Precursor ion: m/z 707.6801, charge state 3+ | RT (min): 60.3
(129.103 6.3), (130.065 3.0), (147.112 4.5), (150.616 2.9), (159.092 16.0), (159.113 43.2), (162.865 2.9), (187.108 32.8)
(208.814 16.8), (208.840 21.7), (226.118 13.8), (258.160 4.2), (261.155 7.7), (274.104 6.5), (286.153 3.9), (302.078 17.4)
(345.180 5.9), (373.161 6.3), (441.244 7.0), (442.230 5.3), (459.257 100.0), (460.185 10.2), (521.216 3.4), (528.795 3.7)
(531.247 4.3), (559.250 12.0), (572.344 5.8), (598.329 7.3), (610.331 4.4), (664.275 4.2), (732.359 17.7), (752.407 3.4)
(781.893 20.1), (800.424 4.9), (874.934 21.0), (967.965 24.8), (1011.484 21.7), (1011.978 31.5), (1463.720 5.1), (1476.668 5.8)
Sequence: VSGEWVDEYKQNNIPTNK
Conf.: 0.99
Modifications: none
Error: +0.5 ppm
Intensity explained: 82%
Bonds covered: 12 of 17
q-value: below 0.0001
Source protein: Peptide ABC transporter permease (BSQ49_01070, A0A3S6QMB8)
Protein positions: 101-118
Taxon: Liquorilactobacillus hordei
Observed mass: 2120.018 Da
Marked peaks: y4 at 459.257, a2 at 159.113, b2 at 187.108, y17(2+) isotope at 1011.978, y16(2+) at 967.965, y17(2+) at 1011.484, y14(2+) at 874.934, y13(2+) at 781.893, y12(2+) at 732.359, W immonium at 159.092, b3-H2O at 226.118, b5 at 559.250, internal-SGEW at 460.185, y2 at 261.155, y4-H2O at 441.244, internal-SGE at 274.104, y1-H2O at 129.103, y3-NH3 at 345.180, y5 at 572.344, y4-NH3 at 442.230, y12 at 1463.720, y7 at 800.424, y1 at 147.112, y10(2+) at 610.331, internal-WV-CO at 258.160, internal-WV at 286.153, y9(2+) at 528.795

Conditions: Recorded for this sample: organism: Liquorilactobacillus hordei; strain: TMW 1.1822; material: whole culture cells; treatment: none (single culture); time: 10 hour; medium: water kefir medium. The protease used was trypsin. Acquired on Q Exactive HF with HCD.